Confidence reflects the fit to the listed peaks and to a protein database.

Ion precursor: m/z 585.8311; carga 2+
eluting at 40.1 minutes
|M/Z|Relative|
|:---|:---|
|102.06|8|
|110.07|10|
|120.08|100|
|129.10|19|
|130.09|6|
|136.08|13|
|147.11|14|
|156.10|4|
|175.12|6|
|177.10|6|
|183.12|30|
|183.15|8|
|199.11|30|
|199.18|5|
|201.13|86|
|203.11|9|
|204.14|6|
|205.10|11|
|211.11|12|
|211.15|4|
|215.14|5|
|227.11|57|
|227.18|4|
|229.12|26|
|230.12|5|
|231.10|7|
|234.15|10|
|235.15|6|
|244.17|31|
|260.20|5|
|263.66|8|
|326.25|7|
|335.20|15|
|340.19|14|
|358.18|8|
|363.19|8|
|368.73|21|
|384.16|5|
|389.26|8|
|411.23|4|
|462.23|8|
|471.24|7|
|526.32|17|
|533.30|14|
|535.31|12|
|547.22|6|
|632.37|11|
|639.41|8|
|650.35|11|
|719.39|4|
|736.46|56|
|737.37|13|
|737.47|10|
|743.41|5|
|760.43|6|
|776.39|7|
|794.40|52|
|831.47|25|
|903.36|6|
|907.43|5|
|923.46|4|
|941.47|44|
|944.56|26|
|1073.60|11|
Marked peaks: 102.06: E immonium | 129.10: y1-H2O | 130.09: y1-NH3 | 147.11: y1 | 199.11: a2 | 227.11: b2 | 340.19: b3 | 363.19: y3 | 411.23: b4 | 533.30: y5 | 632.37: y6 | 743.41: y7-NH3 | 760.43: y7 | 831.47: y8 | 944.56: y9 | 1073.60: y10
Match: PEIAQVGLSEK (near certain, 99%)
Modified residues: none
Chemical formula: C51H87N13O18
Mass error: +15.7 ppm
Intensity explained: 26%
Cleavages seen: 8 of 10
Observed mass: 1169.648 Da
Stretches of unproven order: G7-L8, S9-E10

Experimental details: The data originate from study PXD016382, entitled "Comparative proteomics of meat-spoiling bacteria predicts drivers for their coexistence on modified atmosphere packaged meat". Experimental condition: material: bacterial cells; medium: meat simulation medium; time: exponential growth phase. Digest: trypsin. Fragment spectra were generated by HCD and measured on Q Exactive HF-X.